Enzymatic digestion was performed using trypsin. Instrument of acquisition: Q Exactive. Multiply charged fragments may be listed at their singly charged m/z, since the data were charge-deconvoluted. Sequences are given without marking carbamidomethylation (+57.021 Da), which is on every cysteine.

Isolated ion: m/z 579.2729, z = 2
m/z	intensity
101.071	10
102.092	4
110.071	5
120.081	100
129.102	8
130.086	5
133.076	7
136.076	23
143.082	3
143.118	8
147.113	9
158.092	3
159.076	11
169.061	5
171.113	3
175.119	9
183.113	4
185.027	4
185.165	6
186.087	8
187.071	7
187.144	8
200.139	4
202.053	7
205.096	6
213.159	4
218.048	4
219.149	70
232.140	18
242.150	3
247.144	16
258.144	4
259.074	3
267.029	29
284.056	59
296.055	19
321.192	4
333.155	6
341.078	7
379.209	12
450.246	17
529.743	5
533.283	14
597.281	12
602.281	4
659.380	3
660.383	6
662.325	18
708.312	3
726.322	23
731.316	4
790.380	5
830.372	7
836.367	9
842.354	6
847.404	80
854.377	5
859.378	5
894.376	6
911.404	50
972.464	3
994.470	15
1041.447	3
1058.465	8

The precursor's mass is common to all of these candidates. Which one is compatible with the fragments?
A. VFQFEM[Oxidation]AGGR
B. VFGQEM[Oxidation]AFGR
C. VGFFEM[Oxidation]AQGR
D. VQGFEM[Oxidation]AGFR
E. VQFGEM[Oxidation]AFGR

Answer B: VFGQEM[Oxidation]AFGR. How many b and y ions match? 6 for A, 12 for B, 5 for C, 9 for D and 9 for E.

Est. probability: 99%
Peak annotations: {"101.07": "imm Q", "120.08": "imm F", "158.09": "y(1)-NH3", "175.12": "y(1)", "186.09": "int(GQ)", "205.10": "int(FG)", "219.15": "a(2)", "232.14": "y(2)", "247.14": "b(2)", "333.16": "int(FGQ)", "379.21": "y(3)", "450.25": "y(4)", "529.74": "y(9)(2+)", "533.28": "y(5)-CH4SO", "597.28": "y(5)", "662.33": "y(6)-CH4SO", "708.31": "b(6)", "726.32": "y(6)", "790.38": "y(7)-CH4SO", "836.37": "y(7)-H2O", "847.40": "y(8)-CH4SO", "854.38": "y(7)", "894.38": "y(8)-NH3", "911.40": "y(8)", "994.47": "y(9)-CH4SO", "1041.45": "y(9)-NH3", "1058.47": "y(9)"}